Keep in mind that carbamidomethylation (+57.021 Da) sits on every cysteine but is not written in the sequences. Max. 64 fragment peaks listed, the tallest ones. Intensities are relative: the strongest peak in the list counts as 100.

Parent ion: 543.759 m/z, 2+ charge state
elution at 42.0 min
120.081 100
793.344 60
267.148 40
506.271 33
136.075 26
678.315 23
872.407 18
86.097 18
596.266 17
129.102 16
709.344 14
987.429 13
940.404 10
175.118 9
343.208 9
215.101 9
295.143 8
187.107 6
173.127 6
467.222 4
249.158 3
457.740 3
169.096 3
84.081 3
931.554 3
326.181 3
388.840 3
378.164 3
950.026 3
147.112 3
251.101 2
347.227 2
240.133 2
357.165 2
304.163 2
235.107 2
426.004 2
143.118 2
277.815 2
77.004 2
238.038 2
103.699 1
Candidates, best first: {"VDYLEYER": "99%"}
Modifications: none
Calculated monoisotopic mass: 1085.5029 Da
Backbone bonds with an ion: 7 of 7
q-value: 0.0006
Neutral mass: 1085.503 Da
Assigned peaks:
ion	m/z
y1	175.118
y2	304.163
y3	467.222
y4	596.266
y5	709.344
y6	872.407
y7	987.429
b2	215.101
b3	378.164
a2	187.107
L/I immonium	86.097
Y immonium	136.075

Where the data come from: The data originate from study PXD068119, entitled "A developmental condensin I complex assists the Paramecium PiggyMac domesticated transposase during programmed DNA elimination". The sample was taken from Paramecium tetraurelia. Proximity-labelled proteins separated in gel; plugs destained, reduced (DTT), alkylated (IAA), trypsin digested, ZipTip desalted; nano-LC C18 98-min gradient on Q Exactive Plus, positive mode, Top20 HCD DDA. The proteins had been digested by trypsin.